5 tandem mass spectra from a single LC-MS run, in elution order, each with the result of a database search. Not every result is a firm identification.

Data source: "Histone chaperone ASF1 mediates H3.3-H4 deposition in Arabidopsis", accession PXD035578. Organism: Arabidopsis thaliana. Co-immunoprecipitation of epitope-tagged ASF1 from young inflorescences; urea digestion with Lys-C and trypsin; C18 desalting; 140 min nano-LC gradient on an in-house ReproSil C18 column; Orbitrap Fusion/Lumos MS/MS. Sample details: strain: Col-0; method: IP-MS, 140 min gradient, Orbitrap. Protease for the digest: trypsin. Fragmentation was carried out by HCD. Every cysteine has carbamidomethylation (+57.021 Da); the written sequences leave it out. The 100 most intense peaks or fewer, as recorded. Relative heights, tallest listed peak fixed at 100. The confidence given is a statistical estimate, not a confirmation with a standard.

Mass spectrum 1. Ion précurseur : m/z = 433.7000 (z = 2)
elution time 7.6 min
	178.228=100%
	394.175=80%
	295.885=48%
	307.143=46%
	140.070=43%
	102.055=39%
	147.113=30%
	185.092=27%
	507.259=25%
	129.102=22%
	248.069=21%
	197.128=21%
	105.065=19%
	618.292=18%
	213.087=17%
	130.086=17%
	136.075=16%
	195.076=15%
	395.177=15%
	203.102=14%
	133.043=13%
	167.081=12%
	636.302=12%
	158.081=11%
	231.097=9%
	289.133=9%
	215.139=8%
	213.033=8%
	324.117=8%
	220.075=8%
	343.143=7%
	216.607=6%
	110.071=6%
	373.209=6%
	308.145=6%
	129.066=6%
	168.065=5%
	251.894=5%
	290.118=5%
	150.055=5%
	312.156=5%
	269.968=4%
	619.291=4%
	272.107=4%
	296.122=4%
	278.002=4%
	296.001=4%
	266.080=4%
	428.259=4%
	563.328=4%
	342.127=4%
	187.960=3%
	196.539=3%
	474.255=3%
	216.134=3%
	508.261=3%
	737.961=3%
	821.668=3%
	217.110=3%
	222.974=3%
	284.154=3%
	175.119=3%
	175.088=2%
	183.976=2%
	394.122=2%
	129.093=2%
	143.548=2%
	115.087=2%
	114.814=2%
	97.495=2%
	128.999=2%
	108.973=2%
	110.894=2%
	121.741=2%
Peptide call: ETEISCK, probable, 90%
Precursor mass error: +0.4 ppm; Bonds covered: 5 of 6
Ions assigned:
147.11: y1
307.14: y2
394.18: y3
507.26: y4
636.30: y5
231.10: b2
129.10: y1-H2O
130.09: y1-NH3
289.13: y2-H2O
290.12: y2-NH3
618.29: y5-H2O
213.09: b2-H2O
342.13: b3-H2O
102.06: a1
203.10: a2
133.04: C(cam) immonium
308.15: y2 13C
395.18: y3 13C
508.26: y4 13C
619.29: y5-H2O 13C

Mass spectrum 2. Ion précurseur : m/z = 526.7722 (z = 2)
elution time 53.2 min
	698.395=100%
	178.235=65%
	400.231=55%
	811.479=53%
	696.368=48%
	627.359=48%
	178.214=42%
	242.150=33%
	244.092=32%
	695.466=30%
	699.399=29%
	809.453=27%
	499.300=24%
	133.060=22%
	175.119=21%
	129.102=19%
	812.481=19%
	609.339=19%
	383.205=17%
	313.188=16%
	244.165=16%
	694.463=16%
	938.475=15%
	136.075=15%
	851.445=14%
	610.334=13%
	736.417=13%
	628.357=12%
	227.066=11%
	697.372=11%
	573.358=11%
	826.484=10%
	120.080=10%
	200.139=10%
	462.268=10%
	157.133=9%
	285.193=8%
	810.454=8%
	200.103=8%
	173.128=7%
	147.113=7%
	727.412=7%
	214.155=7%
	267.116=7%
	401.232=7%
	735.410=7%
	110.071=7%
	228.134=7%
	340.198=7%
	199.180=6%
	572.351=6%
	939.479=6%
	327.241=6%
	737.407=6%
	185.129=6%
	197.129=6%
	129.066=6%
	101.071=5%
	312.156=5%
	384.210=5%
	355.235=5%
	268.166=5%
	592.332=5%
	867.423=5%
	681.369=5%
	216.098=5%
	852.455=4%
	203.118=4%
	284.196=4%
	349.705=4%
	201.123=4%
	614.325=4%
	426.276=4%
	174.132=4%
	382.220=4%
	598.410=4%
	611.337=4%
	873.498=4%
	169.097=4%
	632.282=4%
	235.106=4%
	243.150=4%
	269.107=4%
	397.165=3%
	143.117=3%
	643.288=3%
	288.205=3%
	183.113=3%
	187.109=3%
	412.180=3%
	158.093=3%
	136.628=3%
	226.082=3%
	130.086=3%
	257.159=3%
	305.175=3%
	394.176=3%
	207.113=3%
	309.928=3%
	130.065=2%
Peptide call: DQISFSTVR, favoured, 75%
Ions assigned:
175.12: y1
462.27: y4
609.34: y5
305.18: y5++
696.37: y6
809.45: y7
244.09: b2
158.09: y1-NH3
257.16: y2-NH3
226.08: b2-H2O
227.07: b2-NH3
216.10: a2
101.07: Q immonium
120.08: F immonium
697.37: y6 13C
810.45: y7 13C

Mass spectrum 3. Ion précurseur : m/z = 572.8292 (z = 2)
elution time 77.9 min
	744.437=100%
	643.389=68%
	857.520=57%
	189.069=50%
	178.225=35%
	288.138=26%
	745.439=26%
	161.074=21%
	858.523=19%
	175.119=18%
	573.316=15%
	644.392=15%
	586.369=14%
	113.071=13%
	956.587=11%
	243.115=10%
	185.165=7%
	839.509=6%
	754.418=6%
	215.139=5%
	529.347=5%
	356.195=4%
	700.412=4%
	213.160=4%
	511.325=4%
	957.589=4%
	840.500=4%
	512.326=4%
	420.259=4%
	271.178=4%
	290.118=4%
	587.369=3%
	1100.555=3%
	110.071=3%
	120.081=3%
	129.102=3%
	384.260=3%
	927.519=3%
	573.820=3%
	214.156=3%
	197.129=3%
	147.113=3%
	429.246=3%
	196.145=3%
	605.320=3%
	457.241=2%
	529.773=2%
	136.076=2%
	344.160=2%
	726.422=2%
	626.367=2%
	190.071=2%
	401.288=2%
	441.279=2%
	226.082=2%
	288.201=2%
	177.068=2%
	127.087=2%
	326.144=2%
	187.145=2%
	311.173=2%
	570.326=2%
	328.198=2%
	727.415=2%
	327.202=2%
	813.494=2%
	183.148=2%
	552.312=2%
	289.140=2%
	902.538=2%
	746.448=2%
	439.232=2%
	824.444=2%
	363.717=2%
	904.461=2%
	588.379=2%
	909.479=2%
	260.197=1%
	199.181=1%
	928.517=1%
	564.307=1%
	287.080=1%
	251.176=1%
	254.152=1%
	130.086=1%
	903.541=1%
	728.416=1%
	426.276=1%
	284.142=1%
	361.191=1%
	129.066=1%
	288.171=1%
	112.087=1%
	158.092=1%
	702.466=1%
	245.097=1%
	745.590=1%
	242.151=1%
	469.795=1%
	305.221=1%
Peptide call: no peptide assigned

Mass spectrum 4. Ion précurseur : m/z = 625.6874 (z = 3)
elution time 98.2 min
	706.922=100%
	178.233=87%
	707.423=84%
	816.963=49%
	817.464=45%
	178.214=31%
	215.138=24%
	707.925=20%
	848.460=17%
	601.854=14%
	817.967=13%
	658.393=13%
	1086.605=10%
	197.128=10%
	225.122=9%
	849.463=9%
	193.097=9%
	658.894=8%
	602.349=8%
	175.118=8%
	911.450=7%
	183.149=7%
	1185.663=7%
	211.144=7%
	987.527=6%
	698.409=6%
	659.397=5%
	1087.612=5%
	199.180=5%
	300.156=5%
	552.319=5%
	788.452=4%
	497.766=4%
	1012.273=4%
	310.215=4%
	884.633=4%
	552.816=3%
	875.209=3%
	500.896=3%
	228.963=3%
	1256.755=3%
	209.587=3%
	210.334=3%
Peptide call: no confident match

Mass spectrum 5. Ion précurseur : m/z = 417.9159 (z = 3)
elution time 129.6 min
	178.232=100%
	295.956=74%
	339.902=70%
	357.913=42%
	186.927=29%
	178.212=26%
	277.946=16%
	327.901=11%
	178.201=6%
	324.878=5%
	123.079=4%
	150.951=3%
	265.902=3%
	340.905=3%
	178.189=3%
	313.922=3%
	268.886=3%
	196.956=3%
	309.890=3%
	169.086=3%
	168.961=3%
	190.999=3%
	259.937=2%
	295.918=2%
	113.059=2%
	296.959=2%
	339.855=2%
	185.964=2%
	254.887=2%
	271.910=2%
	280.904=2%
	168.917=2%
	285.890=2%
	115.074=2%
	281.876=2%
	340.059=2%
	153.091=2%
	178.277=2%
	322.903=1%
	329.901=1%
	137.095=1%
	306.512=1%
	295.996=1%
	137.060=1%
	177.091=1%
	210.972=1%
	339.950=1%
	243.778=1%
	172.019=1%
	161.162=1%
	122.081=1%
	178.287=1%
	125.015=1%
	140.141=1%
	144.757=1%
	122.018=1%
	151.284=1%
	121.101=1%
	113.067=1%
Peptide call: no peptide assigned